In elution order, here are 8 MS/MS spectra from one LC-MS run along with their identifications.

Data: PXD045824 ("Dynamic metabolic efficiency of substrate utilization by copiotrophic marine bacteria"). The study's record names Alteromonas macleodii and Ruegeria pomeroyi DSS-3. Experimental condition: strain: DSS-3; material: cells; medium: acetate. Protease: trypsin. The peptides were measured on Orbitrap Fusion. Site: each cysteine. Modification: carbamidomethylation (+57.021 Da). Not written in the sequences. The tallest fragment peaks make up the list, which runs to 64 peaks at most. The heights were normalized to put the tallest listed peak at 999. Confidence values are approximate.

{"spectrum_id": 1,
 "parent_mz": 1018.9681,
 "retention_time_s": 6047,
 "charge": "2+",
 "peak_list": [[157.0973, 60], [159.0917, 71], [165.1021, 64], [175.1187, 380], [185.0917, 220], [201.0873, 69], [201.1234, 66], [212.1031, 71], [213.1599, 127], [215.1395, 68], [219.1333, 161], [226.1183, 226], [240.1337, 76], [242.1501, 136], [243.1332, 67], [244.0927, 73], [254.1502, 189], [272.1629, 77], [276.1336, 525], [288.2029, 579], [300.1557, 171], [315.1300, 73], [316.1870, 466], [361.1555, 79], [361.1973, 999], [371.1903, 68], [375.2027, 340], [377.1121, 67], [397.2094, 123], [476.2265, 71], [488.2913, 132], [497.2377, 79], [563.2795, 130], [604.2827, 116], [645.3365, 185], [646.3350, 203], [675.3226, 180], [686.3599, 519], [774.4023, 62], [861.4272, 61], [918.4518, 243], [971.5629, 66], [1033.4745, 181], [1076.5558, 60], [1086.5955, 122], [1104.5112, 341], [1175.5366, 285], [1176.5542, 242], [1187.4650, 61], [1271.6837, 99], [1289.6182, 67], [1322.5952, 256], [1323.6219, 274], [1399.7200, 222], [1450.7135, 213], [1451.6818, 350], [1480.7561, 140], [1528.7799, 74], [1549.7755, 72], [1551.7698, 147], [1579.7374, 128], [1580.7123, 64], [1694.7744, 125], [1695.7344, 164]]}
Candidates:
  ASLADGAEFAADGSVAGADWR, probability 99%
Monoisotopic mass: 2035.9235 Da
Precursor mass error: -0.9 ppm
Backbone bonds with an ion: 15 of 20
Source protein: Uncharacterized protein (SPO1808, Q5LSG0)
Precursor neutral mass: 2035.922 Da
Peak identities: 361.1973 [y2+] | 175.1187 [y1+] | 1451.6818 [y14+] | 1104.5112 [y11+] | 1175.5366 [y12+] | 1322.5952 [y13+] | 918.4518 [y9+] | 254.1502 [b3-H2O+] | 1033.4745 [y10+] | 675.3226 [y6+] | 300.1557 [int LAD] | 1579.7374 [y16+] | 604.2827 [y5+] | 497.2377 [b6-H2O+] | 272.1629 [b3+] | 315.1300 [int ADGA] | 244.0927 [int ADG] | 159.0917 [Imm-W] | 476.2265 [y3+] | 774.4023 [y7+] | 861.4272 [y8+]

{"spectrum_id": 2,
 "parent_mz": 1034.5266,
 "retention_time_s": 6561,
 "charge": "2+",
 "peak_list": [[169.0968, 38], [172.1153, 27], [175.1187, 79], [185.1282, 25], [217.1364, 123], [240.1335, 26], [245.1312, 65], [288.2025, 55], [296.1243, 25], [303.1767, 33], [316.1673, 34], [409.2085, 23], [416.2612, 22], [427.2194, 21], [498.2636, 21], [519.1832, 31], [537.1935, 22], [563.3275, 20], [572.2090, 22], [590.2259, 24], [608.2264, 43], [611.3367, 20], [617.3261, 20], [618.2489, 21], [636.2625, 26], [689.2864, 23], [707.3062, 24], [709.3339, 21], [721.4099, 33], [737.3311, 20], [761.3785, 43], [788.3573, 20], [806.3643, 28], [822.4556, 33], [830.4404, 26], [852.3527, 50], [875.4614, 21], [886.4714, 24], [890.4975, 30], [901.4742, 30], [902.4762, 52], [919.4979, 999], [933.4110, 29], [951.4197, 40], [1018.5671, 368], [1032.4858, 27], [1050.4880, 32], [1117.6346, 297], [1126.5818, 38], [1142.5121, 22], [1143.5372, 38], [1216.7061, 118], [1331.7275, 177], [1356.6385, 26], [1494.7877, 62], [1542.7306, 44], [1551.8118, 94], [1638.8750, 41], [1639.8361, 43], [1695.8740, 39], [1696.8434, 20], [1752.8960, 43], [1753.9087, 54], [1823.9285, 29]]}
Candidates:
  MLAGGSGYDVVVPTGTFLQR, probability 99%
Monoisotopic mass: 2067.0459 Da
Precursor mass error: -3.5 ppm
Backbone bonds with an ion: 16 of 19
Source protein: Putrescine-binding periplasmic protein (potF, Q5LMU3)
Precursor neutral mass: 2067.039 Da
Peak identities: 919.4979 [y8+] | 1018.5671 [y9+] | 1117.6346 [y10+] | 1331.7275 [y12+] | 217.1364 [a2+] | 1216.7061 [y11+] | 1551.8118 [y14+] | 175.1187 [y1+] | 245.1312 [b2+] | 1494.7877 [y13+] | 1753.9087 [y17+ isotope] | 902.4762 [y8-NH3+] | 852.3527 [b9+] | 1752.8960 [y17+] | 951.4197 [b10+] | 1695.8740 [y16+] | 316.1673 [b3+] | 721.4099 [y6+] | 822.4556 [y7+] | 303.1767 [y2+] | 1050.4880 [b11+] | 901.4742 [y8-H2O+] | 933.4110 [b10-H2O+] | 1823.9285 [y18+] | 1032.4858 [b11-H2O+] | 185.1282 [int LA] | 416.2612 [y3+] | 709.3339 [a8+] | 737.3311 [b8+] | 617.3261 [int PTGTFL] | 563.3275 [y4+]

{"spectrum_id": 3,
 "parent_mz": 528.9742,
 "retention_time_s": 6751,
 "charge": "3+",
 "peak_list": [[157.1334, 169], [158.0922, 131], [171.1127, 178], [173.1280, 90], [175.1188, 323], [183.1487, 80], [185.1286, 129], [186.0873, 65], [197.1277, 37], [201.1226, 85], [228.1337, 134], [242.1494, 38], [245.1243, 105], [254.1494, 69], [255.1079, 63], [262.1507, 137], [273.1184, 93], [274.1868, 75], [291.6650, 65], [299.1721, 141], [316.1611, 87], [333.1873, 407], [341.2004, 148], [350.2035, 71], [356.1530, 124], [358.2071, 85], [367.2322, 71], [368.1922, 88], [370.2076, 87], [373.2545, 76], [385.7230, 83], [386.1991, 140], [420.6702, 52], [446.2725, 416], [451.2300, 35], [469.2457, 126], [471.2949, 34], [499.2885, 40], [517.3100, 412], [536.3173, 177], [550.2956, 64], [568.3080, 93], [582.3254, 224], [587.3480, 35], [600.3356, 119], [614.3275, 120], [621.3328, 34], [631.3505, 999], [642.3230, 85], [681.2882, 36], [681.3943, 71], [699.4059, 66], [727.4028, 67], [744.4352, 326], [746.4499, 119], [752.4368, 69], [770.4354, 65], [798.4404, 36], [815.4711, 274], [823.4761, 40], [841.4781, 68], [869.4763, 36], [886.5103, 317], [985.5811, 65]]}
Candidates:
  LGGSAITVAAINAIASR, probability 99%
Monoisotopic mass: 1583.8995 Da
Precursor mass error: +0.8 ppm
Backbone bonds with an ion: 14 of 16
Source protein: Precorrin-8X methylmutase (cobH, Q5LPI3)
Precursor neutral mass: 1583.901 Da
Peak identities: 631.3505 [y6+] | 446.2725 [y4+] | 517.3100 [y5+] | 333.1873 [y3+] | 744.4352 [y7+] | 175.1188 [y1+] | 886.5103 [y9+] | 815.4711 [y8+] | 582.3254 [b7-H2O+] | 171.1127 [b2+] | 157.1334 [int AI-CO] | 299.1721 [int AIN] | 386.1991 [b5+] | 262.1507 [y2+] | 228.1337 [b3+] | 158.0922 [y1-NH3+] | 185.1286 [int AI] | 614.3275 [y6-NH3+] | 600.3356 [b7+] | 245.1243 [y2-NH3+] | 273.1184 [int GGSA] | 173.1280 [int TV-CO] | 368.1922 [b5-H2O+] | 316.1611 [y3-NH3+] | 370.2076 [int AAIN] | 358.2071 [a5+] | 201.1226 [int TV] | 681.3943 [b8-H2O+] | 752.4368 [b9-H2O+] | 841.4781 [b10+] | 727.4028 [y7-NH3+] | 699.4059 [b8+] | 186.0873 [int NA] | 985.5811 [y10+] | 770.4354 [b9+] | 499.2885 [b6+] | 242.1494 [int VAA] | 798.4404 [y8-NH3+] | 869.4763 [y9-NH3+] | 471.2949 [a6+]

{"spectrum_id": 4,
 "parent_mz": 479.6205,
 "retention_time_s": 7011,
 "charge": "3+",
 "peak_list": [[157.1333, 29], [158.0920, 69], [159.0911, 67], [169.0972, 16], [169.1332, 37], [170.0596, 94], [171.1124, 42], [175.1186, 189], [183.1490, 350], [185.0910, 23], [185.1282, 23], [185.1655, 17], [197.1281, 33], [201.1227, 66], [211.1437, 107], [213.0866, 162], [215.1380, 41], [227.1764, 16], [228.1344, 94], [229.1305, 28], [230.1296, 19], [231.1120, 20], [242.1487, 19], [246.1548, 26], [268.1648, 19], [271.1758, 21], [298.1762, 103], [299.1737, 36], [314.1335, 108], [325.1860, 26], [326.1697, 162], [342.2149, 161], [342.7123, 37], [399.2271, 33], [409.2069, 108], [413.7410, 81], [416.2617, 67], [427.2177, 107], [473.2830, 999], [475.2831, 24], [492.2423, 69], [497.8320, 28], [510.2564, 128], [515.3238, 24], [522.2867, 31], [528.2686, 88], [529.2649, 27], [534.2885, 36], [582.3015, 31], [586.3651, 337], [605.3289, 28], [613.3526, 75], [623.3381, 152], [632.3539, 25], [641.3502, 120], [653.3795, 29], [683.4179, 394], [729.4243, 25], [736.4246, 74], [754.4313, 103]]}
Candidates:
  TPDITLLPIGGLAR, probability 99%
Monoisotopic mass: 1435.8399 Da
Precursor mass error: -0.1 ppm
Backbone bonds with an ion: 10 of 13
Source protein: Zinc metalloprotease (SPO1636, Q5LSX8)
Precursor neutral mass: 1435.840 Da
Peak identities: 473.2830 [y5+] | 683.4179 [y7+] | 183.1490 [int LP-CO] | 586.3651 [y6+] | 175.1186 [y1+] | 326.1697 [int PDI] | 213.0866 [int PD] | 342.2149 [y7++] | 623.3381 [b6-H2O+] | 510.2564 [b5-H2O+] | 641.3502 [b6+] | 314.1335 [b3+] | 409.2069 [b4-H2O+] | 427.2177 [b4+] | 211.1437 [int LP] | 754.4313 [b7+] | 228.1344 [int IGG] | 528.2686 [b5+] | 613.3526 [a6+] | 736.4246 [b7-H2O+] | 158.0920 [y1-NH3+] | 416.2617 [y4+] | 171.1124 [a2+] | 215.1380 [int IT] | 197.1281 [int IT-H2O] | 157.1333 [int LA-CO] | 229.1305 [y2-NH3+] | 246.1548 [y2+] | 325.1860 [int PIGG] | 185.0910 [int PD-CO] | 185.1282 [int LA] | 242.1487 [int GLA] | 268.1648 [int PIG] | 227.1764 [int LL]

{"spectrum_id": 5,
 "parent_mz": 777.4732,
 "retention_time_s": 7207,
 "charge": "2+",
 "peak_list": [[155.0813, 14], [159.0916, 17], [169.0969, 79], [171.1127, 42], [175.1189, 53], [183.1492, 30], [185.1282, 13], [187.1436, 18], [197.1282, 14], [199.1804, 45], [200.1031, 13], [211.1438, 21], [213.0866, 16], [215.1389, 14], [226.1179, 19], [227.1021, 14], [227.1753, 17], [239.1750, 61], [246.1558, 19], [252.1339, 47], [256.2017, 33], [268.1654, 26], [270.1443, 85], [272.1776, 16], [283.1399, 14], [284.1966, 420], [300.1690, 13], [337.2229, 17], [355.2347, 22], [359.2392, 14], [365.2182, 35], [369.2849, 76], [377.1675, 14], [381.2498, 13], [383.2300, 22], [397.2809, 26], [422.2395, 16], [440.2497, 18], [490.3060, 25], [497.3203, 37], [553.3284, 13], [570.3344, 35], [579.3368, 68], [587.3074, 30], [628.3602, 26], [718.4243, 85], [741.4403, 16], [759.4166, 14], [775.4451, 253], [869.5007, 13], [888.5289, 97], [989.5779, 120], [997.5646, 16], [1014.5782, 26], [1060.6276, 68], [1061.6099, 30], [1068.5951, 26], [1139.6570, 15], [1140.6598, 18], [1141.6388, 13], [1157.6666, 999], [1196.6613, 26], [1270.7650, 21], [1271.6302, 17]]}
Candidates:
  LGIIPATIGPYVIAR, probability 99%
Monoisotopic mass: 1552.9341 Da
Precursor mass error: -1.4 ppm
Backbone bonds with an ion: 10 of 14
Source protein: Enoyl-CoA hydratase/isomerase family protein (SPO2787, Q5LPR2)
Precursor neutral mass: 1552.932 Da
Peak identities: 1157.6666 [y11+] | 284.1966 [b3+] | 775.4451 [y7+] | 989.5779 [y9+] | 888.5289 [y8+] | 270.1443 [int PAT] | 718.4243 [y6+] | 169.0969 [int PA] | 369.2849 [a4+] | 579.3368 [y11++] | 175.1189 [y1+] | 252.1339 [int PAT-H2O] | 199.1804 [int II-CO] | 171.1127 [b2+] | 570.3344 [y11-H2O++] | 256.2017 [a3+] | 183.1492 [int IP-CO] | 397.2809 [b4+] | 268.1654 [int IGP] | 383.2300 [int IPAT] | 211.1438 [int IP] | 246.1558 [y2+] | 1140.6598 [y11-H2O+ isotope] | 187.1436 [int TI-CO] | 440.2497 [int PATIG] | 227.1753 [int II] | 1139.6570 [y11-H2O+] | 197.1282 [int TI-H2O] | 359.2392 [y3+] | 215.1389 [int TI] | 155.0813 [int GP] | 185.1282 [int IA] | 381.2498 [int GIIP]
Probable second peptide in the scan: IWGYETPDGSFAQFTNVQAQQLMPRPK/4 at m/z 778.13, with 300.1690 [b2+] | 497.3203 [y4+] | 628.3602 [y5+] | 741.4403 [y6+] | 869.5007 [y7+] | 997.5646 [y8+] | 1068.5951 [y9+] | 1196.6613 [y10+]

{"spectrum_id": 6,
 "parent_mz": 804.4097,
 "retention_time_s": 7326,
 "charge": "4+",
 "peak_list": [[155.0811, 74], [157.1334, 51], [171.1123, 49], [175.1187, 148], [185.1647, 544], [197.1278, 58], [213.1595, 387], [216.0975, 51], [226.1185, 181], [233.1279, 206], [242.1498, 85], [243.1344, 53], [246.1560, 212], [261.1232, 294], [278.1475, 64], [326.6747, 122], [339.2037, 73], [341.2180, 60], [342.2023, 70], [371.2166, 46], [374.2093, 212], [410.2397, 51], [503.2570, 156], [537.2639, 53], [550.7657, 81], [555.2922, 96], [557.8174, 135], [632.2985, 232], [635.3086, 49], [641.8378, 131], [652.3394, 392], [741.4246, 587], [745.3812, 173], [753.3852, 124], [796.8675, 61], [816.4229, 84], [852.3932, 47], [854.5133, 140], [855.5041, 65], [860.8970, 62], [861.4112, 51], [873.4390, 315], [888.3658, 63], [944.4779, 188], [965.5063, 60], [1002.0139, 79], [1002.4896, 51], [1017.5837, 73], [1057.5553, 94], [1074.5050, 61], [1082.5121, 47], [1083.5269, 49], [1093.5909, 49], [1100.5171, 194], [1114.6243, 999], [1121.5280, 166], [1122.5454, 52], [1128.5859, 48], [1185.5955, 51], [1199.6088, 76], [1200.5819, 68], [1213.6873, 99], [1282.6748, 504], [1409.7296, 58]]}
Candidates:
  VLQSADAFLRNEDMDKVPGALAGALEEAQR, probability 90%
Monoisotopic mass: 3213.6088 Da
Precursor mass error: +0.3 ppm
Backbone bonds with an ion: 13 of 29
Source protein: Paraquat-inducible protein, putative (SPO1249, Q5LU11)
Precursor neutral mass: 3213.610 Da
Peak identities: 185.1647 [a2+] | 1282.6748 [y13+] | 213.1595 [b2+] | 873.4390 [y8+] | 632.2985 [y5+] | 374.2093 [y3+] | 944.4779 [y9+] | 226.1185 [int PGA] | 745.3812 [y6+] | 503.2570 [y4+] | 175.1187 [y1+] | 641.8378 [y13++] | 1057.5553 [y10+] | 242.1498 [int GAL] | 816.4229 [y7+] | 339.2037 [int PGAL] | 341.2180 [b3+] | 410.2397 [b4-H2O+] | 1128.5859 [y11+]

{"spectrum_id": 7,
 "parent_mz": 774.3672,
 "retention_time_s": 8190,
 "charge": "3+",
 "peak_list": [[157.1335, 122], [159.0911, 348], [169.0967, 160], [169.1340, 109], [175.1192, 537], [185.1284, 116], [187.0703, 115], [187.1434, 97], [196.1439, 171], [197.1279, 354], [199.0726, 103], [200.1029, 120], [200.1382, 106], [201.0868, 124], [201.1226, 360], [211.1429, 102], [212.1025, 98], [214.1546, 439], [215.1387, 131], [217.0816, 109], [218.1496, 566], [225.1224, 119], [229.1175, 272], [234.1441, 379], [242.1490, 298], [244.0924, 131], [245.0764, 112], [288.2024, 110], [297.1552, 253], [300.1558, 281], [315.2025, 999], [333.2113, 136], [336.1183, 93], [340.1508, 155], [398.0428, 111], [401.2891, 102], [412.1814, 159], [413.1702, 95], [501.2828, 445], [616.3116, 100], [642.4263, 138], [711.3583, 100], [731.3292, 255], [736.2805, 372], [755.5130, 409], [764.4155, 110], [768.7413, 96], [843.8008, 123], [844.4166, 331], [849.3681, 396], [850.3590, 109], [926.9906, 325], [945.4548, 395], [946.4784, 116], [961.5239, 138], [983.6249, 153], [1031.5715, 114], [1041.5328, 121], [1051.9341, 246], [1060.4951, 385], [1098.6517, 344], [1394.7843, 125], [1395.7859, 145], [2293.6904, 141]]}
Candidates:
  ISDM[+15.9949]SGELLDALDTLDDWPAK, probability 99%
Monoisotopic mass: 2320.0781 Da
Precursor mass error: +0.7 ppm
Backbone bonds with an ion: 11 of 20
Source protein: Leucine--tRNA ligase (leuS, Q5LMY0)
Precursor neutral mass: 2320.080 Da
Peak identities: 315.2025 [y3+] | 218.1496 [y2+] | 501.2828 [y4+] | 849.3681 [b8+] | 945.4548 [y8+] | 1060.4951 [y9+] | 736.2805 [b7+] | 201.1226 [b2+] | 159.0911 [Imm-W] | 844.4166 [y7+] | 300.1558 [int GEL] | 731.3292 [y6+] | 200.1382 [y2-H2O+] | 616.3116 [y5+]

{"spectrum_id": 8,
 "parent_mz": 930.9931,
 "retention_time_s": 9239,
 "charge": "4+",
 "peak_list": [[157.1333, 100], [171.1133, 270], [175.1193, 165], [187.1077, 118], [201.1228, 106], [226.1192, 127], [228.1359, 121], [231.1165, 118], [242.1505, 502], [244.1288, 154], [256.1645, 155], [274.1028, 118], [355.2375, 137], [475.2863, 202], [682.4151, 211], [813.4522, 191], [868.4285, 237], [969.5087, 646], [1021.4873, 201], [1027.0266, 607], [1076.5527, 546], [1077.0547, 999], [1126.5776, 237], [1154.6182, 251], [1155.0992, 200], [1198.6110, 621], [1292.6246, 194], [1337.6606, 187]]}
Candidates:
  VAALLDVMVLSDVSGVVDGSTFERPIYAGNAVQTVK, probability 90%
Monoisotopic mass: 3719.9444 Da
Precursor mass error: -0.3 ppm
Backbone bonds with an ion: 10 of 35
Source protein: Electron transfer flavoprotein subunit alpha (etfA, Q5LVI2)
Precursor neutral mass: 3719.943 Da
Peak identities: 1077.0547 [y20++ isotope] | 969.5087 [y18++] | 1027.0266 [y19++] | 1076.5527 [y20++] | 242.1505 [b3+] | 171.1133 [b2+] | 1154.6182 [y22++] | 682.4151 [b7+] | 475.2863 [y4+] | 813.4522 [b8+] | 256.1645 [int AAL] | 244.1288 [int VSG] | 355.2375 [b4+] | 226.1192 [int VSG-H2O] | 228.1359 [int VQ] | 187.1077 [int VS] | 231.1165 [int VM] | 201.1228 [int LS]